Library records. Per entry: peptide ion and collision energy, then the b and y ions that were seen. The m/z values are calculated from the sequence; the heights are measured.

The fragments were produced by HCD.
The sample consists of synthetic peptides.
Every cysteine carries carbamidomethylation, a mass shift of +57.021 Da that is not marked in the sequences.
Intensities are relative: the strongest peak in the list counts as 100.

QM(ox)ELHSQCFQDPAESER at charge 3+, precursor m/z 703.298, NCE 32
175.119 8 y1
276.101 2 b2
304.162 2 y2
344.667 19 y6²⁺
371.663 1 b6²⁺
391.194 8 y3
402.180 2 y7²⁺
405.144 1 b3
435.692 4 b7²⁺
515.708 3 b8²⁺
518.228 1 b4
520.236 9 y4
589.242 2 b9²⁺
591.273 14 y5
619.759 1 y10²⁺
653.271 1 b10²⁺
655.287 1 b5
688.326 100 y6
710.785 1 b11²⁺
727.304 1 y12²⁺
742.319 2 b6
795.834 1 y13²⁺
803.353 21 y7
852.376 2 y14²⁺
859.351 1 b14²⁺
870.377 2 b7
916.897 1 y15²⁺
931.412 11 y8
1030.408 1 b8
1078.480 6 y9
1177.476 1 b9
1238.511 4 y10
1366.569 1 y11
1420.562 1 b11
1453.601 1 y12

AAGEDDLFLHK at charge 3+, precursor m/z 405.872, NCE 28
143.081 37 b2
147.113 60 y1
284.172 51 y2
397.256 23 y3
444.235 16 y7²⁺
508.756 63 y8²⁺
537.267 100 y9²⁺
544.324 53 y4
572.785 26 y10²⁺
657.408 24 y5
772.435 25 y6
887.462 58 y7

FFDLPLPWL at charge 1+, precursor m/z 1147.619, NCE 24
410.171 23 b3
415.234 90 y3
523.255 24 b4
620.308 30 b5
625.371 100 y5
733.392 87 b6
1016.524 21 b8

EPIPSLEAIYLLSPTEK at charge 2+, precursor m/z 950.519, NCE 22
147.113 1 y1
227.103 1 b2
276.155 1 y2
340.187 5 b3
377.203 1 y3
437.239 1 b4
474.256 11 y4
524.271 1 b5
561.288 16 y5
637.356 1 b6
674.372 5 y6
766.398 1 b7
780.930 25 y14²⁺
787.456 4 y7
837.472 4 y15²⁺
885.998 1 y16²⁺
950.519 100 y8
1063.603 3 y9
1113.583 1 b10
1134.641 6 y10
1226.667 1 b11
1263.683 5 y11
1339.751 1 b12
1376.767 2 y12
1426.783 1 b13
1463.799 1 y13
1560.852 10 y14
1673.936 1 y15